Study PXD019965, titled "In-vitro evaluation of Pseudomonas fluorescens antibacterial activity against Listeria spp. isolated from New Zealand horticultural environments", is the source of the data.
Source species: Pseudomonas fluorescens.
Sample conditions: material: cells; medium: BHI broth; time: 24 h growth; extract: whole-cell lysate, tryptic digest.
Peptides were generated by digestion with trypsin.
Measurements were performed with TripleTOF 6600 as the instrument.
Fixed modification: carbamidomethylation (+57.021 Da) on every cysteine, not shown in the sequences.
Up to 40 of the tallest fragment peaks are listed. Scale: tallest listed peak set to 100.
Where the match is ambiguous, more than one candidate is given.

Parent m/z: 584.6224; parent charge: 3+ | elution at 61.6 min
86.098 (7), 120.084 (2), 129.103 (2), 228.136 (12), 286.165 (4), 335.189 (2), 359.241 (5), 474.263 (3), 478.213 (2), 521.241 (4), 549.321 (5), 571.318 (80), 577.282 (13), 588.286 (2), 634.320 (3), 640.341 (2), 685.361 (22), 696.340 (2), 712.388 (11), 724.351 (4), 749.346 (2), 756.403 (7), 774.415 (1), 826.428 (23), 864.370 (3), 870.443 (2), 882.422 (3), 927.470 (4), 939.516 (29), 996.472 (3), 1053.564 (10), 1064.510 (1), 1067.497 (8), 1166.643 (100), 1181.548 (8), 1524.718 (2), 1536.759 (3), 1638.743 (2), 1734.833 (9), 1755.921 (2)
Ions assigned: {"y3 +LAR": 359.241, "y4 +D": 474.263, "y5 +P": 571.318, "y5++": 286.165, "y6 +N": 685.361, "y7 +A": 756.403, "y8 +N": 870.443, "y9 +G": 927.470, "y11++ +FT": 588.286, "y14 +MMV": 1536.759, "b4": 478.213, "b5 +V": 577.282, "b6 +F": 724.351, "b8 +TG": 882.422, "b9 +N": 996.472, "b10 +A": 1067.497, "b11 +N": 1181.548, "imm L/I": 86.098, "imm F": 120.084}
Sequence: SKMMVFTGNANPDLAR
Estimated confidence: 0.99
Modified residues: none; Molecular formula: C74H122N22O23S2; Calculated mass: 1750.8495 Da; Precursor mass error: -2.3 ppm; Bonds covered: 11 of 15; From protein: Ribose-phosphate pyrophosphokinase (prs, F1BCI1); Taxon: Pseudomonas fluorescens; Neutral mass: 1750.845 Da